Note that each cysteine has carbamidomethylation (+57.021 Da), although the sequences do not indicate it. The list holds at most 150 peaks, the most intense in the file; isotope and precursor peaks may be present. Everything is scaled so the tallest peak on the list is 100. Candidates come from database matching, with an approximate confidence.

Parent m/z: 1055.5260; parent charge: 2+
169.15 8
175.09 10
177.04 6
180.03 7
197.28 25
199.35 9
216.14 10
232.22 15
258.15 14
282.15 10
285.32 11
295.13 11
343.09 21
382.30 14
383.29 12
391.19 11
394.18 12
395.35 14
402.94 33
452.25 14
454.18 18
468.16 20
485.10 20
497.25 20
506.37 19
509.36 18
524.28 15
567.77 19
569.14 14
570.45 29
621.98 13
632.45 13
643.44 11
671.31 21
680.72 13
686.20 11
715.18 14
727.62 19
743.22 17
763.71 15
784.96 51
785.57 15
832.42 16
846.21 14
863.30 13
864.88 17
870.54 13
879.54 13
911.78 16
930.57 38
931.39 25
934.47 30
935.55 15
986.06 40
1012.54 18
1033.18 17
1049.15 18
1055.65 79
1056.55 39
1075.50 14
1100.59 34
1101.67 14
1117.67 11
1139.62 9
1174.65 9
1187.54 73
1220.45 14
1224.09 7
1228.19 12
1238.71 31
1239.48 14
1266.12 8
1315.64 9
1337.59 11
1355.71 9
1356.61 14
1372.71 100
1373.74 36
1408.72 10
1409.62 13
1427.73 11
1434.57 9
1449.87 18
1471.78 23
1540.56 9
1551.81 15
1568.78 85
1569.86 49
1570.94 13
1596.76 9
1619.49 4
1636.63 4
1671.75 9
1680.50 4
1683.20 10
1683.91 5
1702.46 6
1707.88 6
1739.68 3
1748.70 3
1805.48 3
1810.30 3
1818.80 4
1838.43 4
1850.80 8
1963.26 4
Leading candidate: AADLGNPVGQSGLGMAYLYGR [confident]
PTMs: none; Molecular formula: C92H144N26O29S; Theoretical neutral mass: 2109.0313 Da; Explained intensity: 36%; Bond coverage: 13 of 20; From protein: Protein sel-1 homolog 1 (sel1l, Q5RIK6); Position in protein: 424-444; Taxon: Danio rerio; Measured neutral mass: 2109.037 Da
Interpreted peaks:
y1	175.09
y2	232.22
b3	258.15
y3	395.35
b6-H2O	524.28
y5	671.31
y15++	784.96
y17++	870.54
y8	930.57
y8 M+1	931.39
y10	1100.59
y10 M+1	1101.67
y11	1187.54
y12	1315.64
y13-NH3	1355.71
y13	1372.71
y13 M+1	1373.74
y14	1471.78
y15-NH3	1551.81
y15	1568.78
y15 M+1	1569.86

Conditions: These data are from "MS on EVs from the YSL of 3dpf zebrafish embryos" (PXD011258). The origin of the sample is Danio rerio. Experimental condition: material: extracellular vesicles. Digested with trypsin. Instrument = LTQ Orbitrap; fragmentation = HCD. Low-resolution MS/MS; allow 0.5 m/z on fragment masses.